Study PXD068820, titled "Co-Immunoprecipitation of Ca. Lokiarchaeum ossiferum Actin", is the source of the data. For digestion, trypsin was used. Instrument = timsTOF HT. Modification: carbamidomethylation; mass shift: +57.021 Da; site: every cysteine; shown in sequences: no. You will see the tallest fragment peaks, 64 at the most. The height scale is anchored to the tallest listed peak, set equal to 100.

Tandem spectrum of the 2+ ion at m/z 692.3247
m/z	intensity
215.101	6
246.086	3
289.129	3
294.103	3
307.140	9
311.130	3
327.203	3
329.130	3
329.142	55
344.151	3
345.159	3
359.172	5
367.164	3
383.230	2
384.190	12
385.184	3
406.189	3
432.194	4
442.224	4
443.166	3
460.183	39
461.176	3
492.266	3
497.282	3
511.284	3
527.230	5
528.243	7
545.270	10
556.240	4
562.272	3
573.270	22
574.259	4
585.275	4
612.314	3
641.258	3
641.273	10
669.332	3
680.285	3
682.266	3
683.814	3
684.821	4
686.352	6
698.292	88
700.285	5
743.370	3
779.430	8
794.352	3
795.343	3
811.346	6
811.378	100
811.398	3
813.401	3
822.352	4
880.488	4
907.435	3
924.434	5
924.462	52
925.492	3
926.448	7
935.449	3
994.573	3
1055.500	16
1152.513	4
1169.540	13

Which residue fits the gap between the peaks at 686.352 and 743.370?
The step is 57.018; glycine (G) has residue mass 57.021 and matches it.

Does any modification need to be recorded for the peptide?
No reportable modification.

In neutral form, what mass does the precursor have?
Using (m/z − 1.00728) × 2, the mass is 1382.635 Da.

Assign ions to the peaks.
b2 215.101; y2 307.140; b3-H2O 311.130; b3 329.142; int(VNM) 345.159; int(NMI) 359.172; y7^2 406.189; b4-NH3 443.166; b4 460.183; y4 527.230; a5 545.270; b5-NH3 556.240; b5 573.270; y10^2 585.275; y5 641.273; b6-NH3 669.332; parent-NH3^2 683.814; b6 686.352; y6 698.292; b7 743.370; y7-NH3 794.352; y7 811.378; y8-NH3 907.435; y8 924.462; y9 1055.500; y10-NH3 1152.513; y10 1169.540

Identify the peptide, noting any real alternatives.
DVNMIIGNGYCK 0.99

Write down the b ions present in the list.
b2, b3, b4, b5, b6 and b7.

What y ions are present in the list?
y2, y4, y5, y6, y7, y8, y9 and y10.

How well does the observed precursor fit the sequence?
A theoretical m/z of 692.3234 puts the error at +1.9 ppm.